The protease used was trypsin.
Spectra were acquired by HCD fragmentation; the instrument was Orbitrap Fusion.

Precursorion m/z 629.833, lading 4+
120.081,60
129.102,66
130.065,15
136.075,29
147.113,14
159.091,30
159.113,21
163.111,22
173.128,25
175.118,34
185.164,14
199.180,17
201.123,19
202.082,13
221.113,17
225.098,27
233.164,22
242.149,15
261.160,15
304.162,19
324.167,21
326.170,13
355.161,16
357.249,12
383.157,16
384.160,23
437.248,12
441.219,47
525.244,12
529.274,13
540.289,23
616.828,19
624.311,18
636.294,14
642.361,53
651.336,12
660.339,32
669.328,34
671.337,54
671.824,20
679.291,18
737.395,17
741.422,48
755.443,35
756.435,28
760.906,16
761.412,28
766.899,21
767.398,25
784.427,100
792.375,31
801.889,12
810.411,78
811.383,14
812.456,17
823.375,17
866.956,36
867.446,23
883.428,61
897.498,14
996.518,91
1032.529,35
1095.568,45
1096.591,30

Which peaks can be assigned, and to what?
{"175.118": "y1 +R", "304.162": "y2 +E", "441.219": "y3 +H", "221.113": "y3++", "540.289": "y4 +V", "669.328": "y5 +E", "883.428": "y7 +VD", "996.518": "y8 +I", "1095.568": "y9 +V", "616.828": "y10++ +H", "660.339": "y11++ +S", "766.899": "y13++ +NV", "810.411": "y14++ +S", "866.956": "y15++ +L", "671.337": "b6", "784.427": "b7 +L", "897.498": "b8 +L", "760.906": "b14++", "326.170": "y5-H2O++", "651.336": "y11-H2O++", "801.889": "y14-NH3++", "767.398": "b7-NH3", "173.128": "int. LS-CO", "201.123": "int. LS", "202.082": "int. SN", "225.098": "int. SH", "242.149": "int. LQ", "324.167": "int. VSH", "437.248": "int. SHVI", "761.412": "b14++ isotope"}

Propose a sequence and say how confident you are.
KLQEDGLLSNVSHVIVDEVHER 0.99

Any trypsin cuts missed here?
1 found, after K1.

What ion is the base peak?
The peak at m/z 784.427 is assigned to b7, which represents the first 7 residues (KLQEDGL), charge 1+.